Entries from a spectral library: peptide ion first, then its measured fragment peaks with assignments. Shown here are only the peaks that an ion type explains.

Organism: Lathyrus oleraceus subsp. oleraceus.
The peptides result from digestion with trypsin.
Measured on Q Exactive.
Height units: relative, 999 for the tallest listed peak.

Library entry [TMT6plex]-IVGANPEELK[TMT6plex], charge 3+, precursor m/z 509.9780
* 199.108 -> 214 = int. PE-CO
* 227.102 -> 262 = int. PE
* 230.170 -> 910 = tag ion
* 241.081 -> 24 = int. EE-H2O
* 259.093 -> 30 = int. EE
* 315.259 -> 263 = a1
* 343.254 -> 524 = b1
* 356.145 -> 69 = int. PEE
* 359.249 -> 34 = y1-NH3
* 376.275 -> 934 = y1
* 413.747 -> 25 = y5-H2O^2
* 414.328 -> 53 = a2
* 442.323 -> 330 = b2
* 471.349 -> 25 = a3
* 489.360 -> 494 = y2
* 499.344 -> 747 = b3
* 542.388 -> 197 = a4
* 570.381 -> 549 = b4
* 600.392 -> 139 = y3-H2O
* 618.401 -> 378 = y3
* 656.429 -> 200 = a5
* 684.424 -> 999 = b5
* 729.433 -> 216 = y4-H2O
* 747.444 -> 176 = y4
* 844.501 -> 35 = y5
Estimated probability: 99%

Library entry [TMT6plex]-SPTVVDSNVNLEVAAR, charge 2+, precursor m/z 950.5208
* 112.087 -> 35 = imm(R-NH3)
* 157.108 -> 32 = y1-H2O
* 158.092 -> 74 = y1-NH3
* 171.113 -> 84 = int. VA
* 175.119 -> 340 = y1
* 181.097 -> 86 = int. PT-H2O
* 199.108 -> 70 = int. PT
* 200.139 -> 31 = int. NL-CO
* 201.124 -> 22 = int. TV
* 202.082 -> 23 = int. SN
* 214.118 -> 84 = int. NV
* 215.103 -> 39 = int. VD
* 228.134 -> 32 = int. NL
* 230.170 -> 999 = tag ion
* 246.155 -> 37 = y2
* 280.166 -> 118 = int. PTV-H2O
* 289.207 -> 391 = a1
* 298.177 -> 84 = int. PTV
* 299.099 -> 25 = int. DSN-H2O
* 300.166 -> 47 = y3-NH3
* 301.150 -> 24 = int. SNV
* 317.110 -> 43 = int. DSN
* 317.203 -> 528 = b1
* 357.176 -> 64 = int. NLE
* 397.244 -> 30 = int. PTVV
* 416.177 -> 44 = int. VDSN
* 416.262 -> 261 = y4
* 487.309 -> 42 = a3
* 512.272 -> 36 = int. PTVVD
* 515.302 -> 142 = b3
* 545.307 -> 41 = y5
* 586.376 -> 141 = a4
* 614.370 -> 204 = b4
* 658.384 -> 38 = y6
* 713.439 -> 180 = b5
* 755.409 -> 70 = y7-NH3
* 772.431 -> 56 = y7
* 828.464 -> 164 = b6
* 871.501 -> 60 = y8
* 915.504 -> 44 = b7
* 985.548 -> 67 = y9
* 1029.545 -> 147 = b8
* 1072.573 -> 661 = y10
* 1128.612 -> 52 = b9
* 1187.603 -> 209 = y11
* 1242.663 -> 50 = b10
* 1269.657 -> 55 = y12-NH3
* 1286.675 -> 205 = y12
* 1583.841 -> 328 = b13
Estimated probability: 99%

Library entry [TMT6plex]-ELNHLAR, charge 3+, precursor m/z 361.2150
* 110.072 -> 999 = imm(H)
* 112.087 -> 47 = imm(R-NH3)
* 157.109 -> 20 = y1-H2O
* 157.134 -> 60 = int. LA-CO
* 158.092 -> 182 = y1-NH3
* 175.119 -> 501 = y1
* 185.128 -> 71 = int. LA
* 223.155 -> 68 = int. HL-CO
* 228.146 -> 12 = y2-H2O
* 229.130 -> 187 = y2-NH3
* 230.170 -> 300 = tag ion
* 246.156 -> 499 = y2
* 251.150 -> 72 = int. HL
* 252.109 -> 22 = int. NH
* 331.218 -> 322 = a1
* 342.213 -> 46 = y3-NH3
* 353.199 -> 14 = b4-H2O^2
* 359.214 -> 768 = b1
* 359.241 -> 541 = y3
* 365.194 -> 22 = int. LNH
* 444.302 -> 136 = a2
* 472.297 -> 378 = b2
* 479.273 -> 13 = y4-NH3
* 496.299 -> 198 = y4
* 541.319 -> 65 = p^2
* 558.345 -> 162 = a3
* 568.332 -> 17 = b3-H2O
* 569.314 -> 12 = b3-NH3
* 586.340 -> 388 = b3
* 593.314 -> 83 = y5-NH3
* 610.344 -> 31 = y5
* 706.369 -> 159 = b4-NH3
* 706.404 -> 42 = y6-NH3
* 723.419 -> 12 = y6
Estimated probability: 99%

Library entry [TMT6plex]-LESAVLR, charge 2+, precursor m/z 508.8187
* 112.087 -> 64 = imm(R-NH3)
* 158.092 -> 196 = y1-NH3
* 175.119 -> 645 = y1
* 230.170 -> 999 = tag ion
* 258.145 -> 40 = int. SAV
* 270.108 -> 35 = int. ESA-H2O
* 271.176 -> 100 = y2-NH3
* 288.119 -> 47 = int. ESA
* 315.259 -> 83 = a1
* 343.254 -> 210 = b1
* 370.244 -> 32 = y3-NH3
* 458.307 -> 37 = y4
* 472.297 -> 130 = b2
* 531.332 -> 49 = a3
* 541.318 -> 66 = b3-H2O
* 545.340 -> 179 = y5
* 559.329 -> 344 = b3
* 602.372 -> 165 = a4
* 612.354 -> 53 = b4-H2O
* 630.366 -> 657 = b4
* 674.381 -> 121 = y6
* 701.442 -> 90 = a5
* 729.435 -> 310 = b5
* 1016.630 -> 695 = p
Estimated probability: 99%